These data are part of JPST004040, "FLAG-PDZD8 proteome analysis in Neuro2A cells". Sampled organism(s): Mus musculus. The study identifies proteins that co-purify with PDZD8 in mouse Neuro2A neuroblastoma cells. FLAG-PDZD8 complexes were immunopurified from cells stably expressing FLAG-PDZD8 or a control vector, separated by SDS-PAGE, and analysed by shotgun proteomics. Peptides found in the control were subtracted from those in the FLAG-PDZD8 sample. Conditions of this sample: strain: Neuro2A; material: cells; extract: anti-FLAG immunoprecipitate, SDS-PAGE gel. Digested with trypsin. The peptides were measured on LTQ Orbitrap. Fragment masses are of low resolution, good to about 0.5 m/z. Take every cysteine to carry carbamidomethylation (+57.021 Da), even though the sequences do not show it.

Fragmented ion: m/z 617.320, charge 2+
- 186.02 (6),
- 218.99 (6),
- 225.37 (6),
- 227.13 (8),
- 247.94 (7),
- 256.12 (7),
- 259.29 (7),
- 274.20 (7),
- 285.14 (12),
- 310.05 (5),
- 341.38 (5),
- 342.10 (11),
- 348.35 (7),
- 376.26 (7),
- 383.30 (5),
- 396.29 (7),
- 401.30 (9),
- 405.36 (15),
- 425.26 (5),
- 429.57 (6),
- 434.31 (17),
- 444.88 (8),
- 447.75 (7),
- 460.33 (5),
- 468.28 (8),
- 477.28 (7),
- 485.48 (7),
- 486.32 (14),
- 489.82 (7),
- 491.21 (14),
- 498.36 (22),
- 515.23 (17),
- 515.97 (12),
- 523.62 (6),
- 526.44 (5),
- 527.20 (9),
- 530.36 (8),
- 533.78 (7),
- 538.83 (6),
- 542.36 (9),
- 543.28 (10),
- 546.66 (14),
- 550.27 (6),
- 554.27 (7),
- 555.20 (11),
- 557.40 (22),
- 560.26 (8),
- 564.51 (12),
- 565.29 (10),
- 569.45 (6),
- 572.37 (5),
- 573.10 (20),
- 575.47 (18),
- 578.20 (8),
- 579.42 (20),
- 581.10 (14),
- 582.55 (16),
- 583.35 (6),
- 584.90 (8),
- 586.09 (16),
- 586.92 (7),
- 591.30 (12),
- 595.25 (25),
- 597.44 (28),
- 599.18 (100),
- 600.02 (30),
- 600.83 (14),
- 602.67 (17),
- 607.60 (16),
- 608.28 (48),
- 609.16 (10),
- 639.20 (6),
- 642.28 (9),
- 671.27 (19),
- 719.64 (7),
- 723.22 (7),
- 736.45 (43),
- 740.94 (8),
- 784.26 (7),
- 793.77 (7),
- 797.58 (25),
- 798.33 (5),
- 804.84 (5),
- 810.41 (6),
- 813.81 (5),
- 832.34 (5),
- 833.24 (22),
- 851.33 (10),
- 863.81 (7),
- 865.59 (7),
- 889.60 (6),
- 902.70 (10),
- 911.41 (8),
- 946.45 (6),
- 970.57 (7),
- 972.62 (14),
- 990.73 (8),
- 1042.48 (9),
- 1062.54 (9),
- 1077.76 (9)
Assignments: 599.18 (y5), 736.45 (y6), 851.33 (y7), 227.13 (b2), 383.30 (b3), 498.36 (b4), 972.62 (b8), 1042.48 (b9-NH3), 608.28 (parent-H2O^2+), 600.02 (y5 iso1)
Top hit: LIRDHYSSSR
How sure: very high, 98%
Theoretical neutral mass: 1232.6262 Da
Explained intensity: 24%
Bond coverage: 5 of 9
Protein match: Protein CMSS1 (Cmss1, Q9CZT6)
Protein positions: 95-104
Protein's organism: Mus musculus
Precursor neutral mass: 1232.625 Da
Residues the ladder does not order: Y6-S8, S9-R10